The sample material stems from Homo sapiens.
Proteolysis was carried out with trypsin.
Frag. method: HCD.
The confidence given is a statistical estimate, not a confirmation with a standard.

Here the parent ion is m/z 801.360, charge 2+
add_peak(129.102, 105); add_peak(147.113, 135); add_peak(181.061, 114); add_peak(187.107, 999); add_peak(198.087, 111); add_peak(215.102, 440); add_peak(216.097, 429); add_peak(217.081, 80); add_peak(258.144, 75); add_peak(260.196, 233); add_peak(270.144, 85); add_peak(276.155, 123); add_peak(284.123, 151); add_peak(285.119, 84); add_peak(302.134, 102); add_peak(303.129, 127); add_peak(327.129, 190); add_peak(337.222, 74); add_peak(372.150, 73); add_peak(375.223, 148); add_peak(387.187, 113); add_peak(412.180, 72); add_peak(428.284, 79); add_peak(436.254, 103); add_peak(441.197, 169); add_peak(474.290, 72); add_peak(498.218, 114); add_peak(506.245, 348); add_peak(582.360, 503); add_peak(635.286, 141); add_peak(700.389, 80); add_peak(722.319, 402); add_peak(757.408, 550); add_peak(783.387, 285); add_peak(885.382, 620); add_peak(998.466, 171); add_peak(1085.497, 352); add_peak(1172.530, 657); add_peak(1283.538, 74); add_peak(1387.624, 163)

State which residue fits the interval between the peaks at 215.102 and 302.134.
The residue mass of serine (S) is 87.032, which matches the gap of 87.032.

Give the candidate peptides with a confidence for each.
DVSQSSIYSQ[+0.9840]TEEK (confidence 0.99)

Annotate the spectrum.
[(129.102, "y1-H2O"), (147.113, "y1"), (187.107, "a2"), (198.087, "internal-SQ-H2O"), (215.102, "b2"), (216.097, "internal-SQ"), (217.081, "internal-SQ[+0.9840]"), (258.144, "y2-H2O"), (276.155, "y2"), (284.123, "b3-H2O"), (285.119, "internal-SQS-H2O"), (302.134, "b3"), (303.129, "internal-SQS"), (387.187, "y3-H2O"), (412.180, "b4-H2O"), (506.245, "y4"), (635.286, "y5"), (722.319, "y6"), (885.382, "y7"), (998.466, "y8"), (1085.497, "y9"), (1172.530, "y10"), (1387.624, "y12")]

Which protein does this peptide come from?
Semenogelin-1 (SEMG1, P04279), residues 308 to 321.

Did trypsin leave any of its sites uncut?
None present.